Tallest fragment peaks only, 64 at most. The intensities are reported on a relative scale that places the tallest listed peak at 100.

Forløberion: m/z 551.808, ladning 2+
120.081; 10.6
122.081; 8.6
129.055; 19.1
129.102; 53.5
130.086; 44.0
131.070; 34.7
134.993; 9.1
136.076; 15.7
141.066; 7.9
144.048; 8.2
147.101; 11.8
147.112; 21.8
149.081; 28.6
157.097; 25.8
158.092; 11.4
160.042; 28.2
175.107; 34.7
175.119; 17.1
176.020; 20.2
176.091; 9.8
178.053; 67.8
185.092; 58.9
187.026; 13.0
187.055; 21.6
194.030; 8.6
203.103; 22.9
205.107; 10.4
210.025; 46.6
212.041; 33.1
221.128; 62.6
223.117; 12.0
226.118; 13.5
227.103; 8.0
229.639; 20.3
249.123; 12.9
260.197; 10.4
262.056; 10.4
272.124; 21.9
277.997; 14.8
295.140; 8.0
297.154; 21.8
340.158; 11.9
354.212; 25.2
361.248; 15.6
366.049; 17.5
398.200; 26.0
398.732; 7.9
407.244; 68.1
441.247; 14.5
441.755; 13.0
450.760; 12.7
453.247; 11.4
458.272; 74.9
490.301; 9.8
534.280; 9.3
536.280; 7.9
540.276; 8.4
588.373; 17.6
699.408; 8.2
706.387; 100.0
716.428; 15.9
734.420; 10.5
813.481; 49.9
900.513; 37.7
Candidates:
1) TTSPQNITLK [0.99]
Molecular formula: C47H83N13O17
Monoisotopic mass: 1101.6030 Da
Matched intensity: 35%
Organism: Mus musculus
Explained peaks:
  129.102 y1-18
  130.086 y1-17
  147.112 y1
  175.107 a2
  185.092 b2-18
  203.103 b2
  260.197 y2
  272.124 b3-18
  361.248 y3
  398.732 y7-17^2
  407.244 y7^2
  441.755 y8-18^2
  450.760 y8^2
  453.247 internal PQNI
  588.373 y5
  699.408 y6-17
  716.428 y6
  813.481 y7
  900.513 y8

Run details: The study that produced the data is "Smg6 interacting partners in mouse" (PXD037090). In terms of species, the sample is from Mus musculus. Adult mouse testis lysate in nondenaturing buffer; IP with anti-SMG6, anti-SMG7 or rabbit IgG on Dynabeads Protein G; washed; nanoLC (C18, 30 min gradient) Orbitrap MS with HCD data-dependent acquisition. The sample: material: testis lysate; treatment: immunoprecipitation with anti-SMG7. Digested with trypsin. Spectra were acquired by HCD fragmentation; the instrument was LTQ Orbitrap Elite.